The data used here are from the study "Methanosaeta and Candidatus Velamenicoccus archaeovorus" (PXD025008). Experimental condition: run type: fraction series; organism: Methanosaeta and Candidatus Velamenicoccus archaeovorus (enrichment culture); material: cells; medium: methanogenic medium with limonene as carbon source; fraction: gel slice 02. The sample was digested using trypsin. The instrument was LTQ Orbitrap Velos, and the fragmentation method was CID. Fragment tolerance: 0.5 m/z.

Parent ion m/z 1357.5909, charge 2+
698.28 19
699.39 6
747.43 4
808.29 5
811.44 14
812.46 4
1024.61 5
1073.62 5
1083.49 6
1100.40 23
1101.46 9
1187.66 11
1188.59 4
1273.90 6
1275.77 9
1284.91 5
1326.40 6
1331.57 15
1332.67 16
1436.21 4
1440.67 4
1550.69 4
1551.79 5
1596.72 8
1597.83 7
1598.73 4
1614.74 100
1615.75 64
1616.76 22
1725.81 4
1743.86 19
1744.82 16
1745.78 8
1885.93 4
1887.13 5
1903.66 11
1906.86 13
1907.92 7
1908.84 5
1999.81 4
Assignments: 698.28 y6, 811.44 y7, 1024.61 y9, 1187.66 y10, 1331.57 y12, 1614.74 y14, 1743.86 y15, 1906.86 y16, 808.29 b7, 1100.40 b9, 1440.67 b12, 1903.66 b16, 1596.72 y14-H2O, 1725.81 y15-H2O, 1999.81 b17-NH3, 699.39 y6 13C, 812.46 y7 13C, 1101.46 b9 13C, 1188.59 y10 13C, 1597.83 y14-H2O 13C, 1615.75 y14 13C, 1744.82 y15 13C, 1907.92 y16 13C
Peptide candidates:
- VMADDFEYEPWGSYNVIGFM[Oxidation]AEK: 90%
Mods: oxidation on M20; Molecular formula: C124H172N26O39S2; Precursor neutral mass: 2713.167 Da; Stretches of unproven order: V1-E7, P10-W11, N15-V16, G18-K23